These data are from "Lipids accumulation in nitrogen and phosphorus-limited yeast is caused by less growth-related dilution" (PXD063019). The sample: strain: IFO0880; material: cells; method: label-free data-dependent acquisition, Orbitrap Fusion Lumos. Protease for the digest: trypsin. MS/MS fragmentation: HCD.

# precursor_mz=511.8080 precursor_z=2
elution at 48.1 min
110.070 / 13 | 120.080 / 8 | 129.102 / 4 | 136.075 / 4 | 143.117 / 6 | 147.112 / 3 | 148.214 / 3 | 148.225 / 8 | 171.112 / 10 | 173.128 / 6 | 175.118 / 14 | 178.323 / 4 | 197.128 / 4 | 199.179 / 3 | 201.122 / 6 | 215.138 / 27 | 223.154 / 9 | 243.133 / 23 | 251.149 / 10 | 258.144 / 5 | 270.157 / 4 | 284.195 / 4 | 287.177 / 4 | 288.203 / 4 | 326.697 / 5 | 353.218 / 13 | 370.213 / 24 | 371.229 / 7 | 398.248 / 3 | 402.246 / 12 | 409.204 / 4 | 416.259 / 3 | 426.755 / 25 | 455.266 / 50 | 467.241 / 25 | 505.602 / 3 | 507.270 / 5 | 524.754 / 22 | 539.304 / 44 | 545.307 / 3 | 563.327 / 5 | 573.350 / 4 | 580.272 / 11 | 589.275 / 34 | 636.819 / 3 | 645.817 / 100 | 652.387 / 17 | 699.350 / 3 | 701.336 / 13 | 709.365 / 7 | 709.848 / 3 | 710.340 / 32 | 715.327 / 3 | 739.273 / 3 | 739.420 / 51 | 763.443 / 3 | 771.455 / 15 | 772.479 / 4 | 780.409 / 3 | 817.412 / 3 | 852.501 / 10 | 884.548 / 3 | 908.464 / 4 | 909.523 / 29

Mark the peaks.
y(1) +R (175.118) | y(2) +I (288.203) | y(3) +N (402.246) | y(4) +H (539.304) | y(4)(2+) (270.157) | y(5) +I (652.387) | y(5)(2+) (326.697) | y(6) +S (739.420) | y(6)(2+) (370.213) | y(7) +L (852.501) | y(7)(2+) (426.755) | y(8) +G (909.523) | y(8)(2+) (455.266) | b(2) +IG (171.112) | b(3) +L (284.195) | b(4) +S (371.229) | b(4)-H2O (353.218) | a(2) (143.117) | int. LS-CO (173.128) | int. LS (201.122) | int. IH-CO (223.154) | int. IH (251.149) | int. GLS (258.144) | imm. H (110.070)

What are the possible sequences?
* IGLSIHNIR: near certain, 99%

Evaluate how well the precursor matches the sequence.
-1.8 ppm, based on a calculated m/z of 511.8089.

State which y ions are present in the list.
y1, y2, y3, y4, y5, y6, y7 and y8.

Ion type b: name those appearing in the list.
b2, b3 and b4.